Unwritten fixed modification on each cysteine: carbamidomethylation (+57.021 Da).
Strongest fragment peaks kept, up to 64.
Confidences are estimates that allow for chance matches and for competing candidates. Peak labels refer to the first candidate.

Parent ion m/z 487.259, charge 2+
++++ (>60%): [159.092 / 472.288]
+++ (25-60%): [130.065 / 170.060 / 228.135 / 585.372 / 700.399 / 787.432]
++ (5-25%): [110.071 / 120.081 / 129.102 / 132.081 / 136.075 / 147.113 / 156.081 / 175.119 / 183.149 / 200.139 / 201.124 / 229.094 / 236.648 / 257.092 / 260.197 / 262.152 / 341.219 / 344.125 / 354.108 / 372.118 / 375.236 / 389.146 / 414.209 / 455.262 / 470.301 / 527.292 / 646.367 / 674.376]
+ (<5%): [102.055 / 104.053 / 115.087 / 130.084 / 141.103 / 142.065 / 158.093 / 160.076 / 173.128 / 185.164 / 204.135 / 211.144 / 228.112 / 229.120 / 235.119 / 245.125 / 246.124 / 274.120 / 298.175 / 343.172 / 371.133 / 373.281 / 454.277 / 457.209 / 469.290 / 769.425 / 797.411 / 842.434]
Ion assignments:
175.119 → y1 +R
262.152 → y2 +S
375.236 → y3 +L
472.288 → y4 +P
236.648 → y4^2
585.372 → y5 +L
700.399 → y6 +D
787.432 → y7 +S
274.120 → b2 +WS
389.146 → b3 +D
158.093 → y1-NH3
245.125 → y2-NH3
454.277 → y4-H2O
455.262 → y4-NH3
228.135 → y4-NH3^2
769.425 → y7-H2O
371.133 → b3-H2O
246.124 → a2
173.128 → internal LS-CO
183.149 → internal LP-CO
201.124 → internal LS
211.144 → internal LP
229.120 → internal DL
298.175 → internal PLS
159.092 → imm W
Proposed sequence: WSDLPLSR
Match confidence: 99%
Next best: nothing close
Calculated monoisotopic mass: 972.5029 Da; Explained intensity: 56%; Bond coverage: 7 of 7; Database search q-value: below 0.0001; Protein: Thiol:disulfide interchange protein (dsbC, Q1LIG4); Organism: Cupriavidus metallidurans; Measured neutral mass: 972.503 Da

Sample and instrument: Sample from Cupriavidus metallidurans CH34. Digestion: trypsin. How were the spectra acquired? On Orbitrap Exploris 480, using HCD.